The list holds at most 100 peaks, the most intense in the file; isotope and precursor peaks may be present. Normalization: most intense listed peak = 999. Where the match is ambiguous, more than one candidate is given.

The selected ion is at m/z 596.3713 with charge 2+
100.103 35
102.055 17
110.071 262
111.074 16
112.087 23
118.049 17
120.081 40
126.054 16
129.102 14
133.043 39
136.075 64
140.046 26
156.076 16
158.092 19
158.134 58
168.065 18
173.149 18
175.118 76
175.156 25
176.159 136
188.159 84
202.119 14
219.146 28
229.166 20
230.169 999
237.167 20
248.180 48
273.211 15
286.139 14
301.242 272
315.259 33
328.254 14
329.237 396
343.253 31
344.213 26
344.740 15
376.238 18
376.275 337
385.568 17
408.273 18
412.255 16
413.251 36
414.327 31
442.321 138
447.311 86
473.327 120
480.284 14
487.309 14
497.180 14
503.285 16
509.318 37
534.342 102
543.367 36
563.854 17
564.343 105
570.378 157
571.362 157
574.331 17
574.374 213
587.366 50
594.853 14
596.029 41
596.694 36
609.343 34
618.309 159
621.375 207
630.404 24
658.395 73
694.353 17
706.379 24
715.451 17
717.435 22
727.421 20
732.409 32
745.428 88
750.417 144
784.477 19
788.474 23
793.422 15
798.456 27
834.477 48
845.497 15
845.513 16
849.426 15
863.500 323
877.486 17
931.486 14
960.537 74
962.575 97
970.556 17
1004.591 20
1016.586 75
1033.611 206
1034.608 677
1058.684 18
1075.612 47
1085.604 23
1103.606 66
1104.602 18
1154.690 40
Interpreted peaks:
  376.275 y1 +K[TMT6plex]
  447.311 y2 +A
  534.342 y3 +S
  621.375 y4 +S
  750.417 y5 +E
  863.500 y6 +L
  329.237 b1 +[TMT6plex]-V
  442.321 b2 +L
  571.362 b3 +E
  658.395 b4 +S
  745.428 b5 +S
  732.409 y5-H2O
  845.497 y6-H2O
  727.421 b5-H2O
  798.456 b6-H2O
  301.242 a1
  414.327 a2
  543.367 a3
  630.404 a4
  717.435 a5
  587.366 precursor-H2O 2+
  102.055 Imm-E
  230.169 intact tag
Proposed peptides:
#1 [TMT6plex]-VLESSAK[TMT6plex]	0.98
Molecular formula: C47[13C]8H96N10[15N]2O16 | Matched intensity: 47% | Backbone bonds with an ion: 6 of 6 | Precursor neutral mass: 1190.728 Da

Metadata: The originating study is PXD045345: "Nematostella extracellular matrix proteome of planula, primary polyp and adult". This sample is of Nematostella vectensis origin. The peptides result from digestion with trypsin. MS instrument: Q Exactive.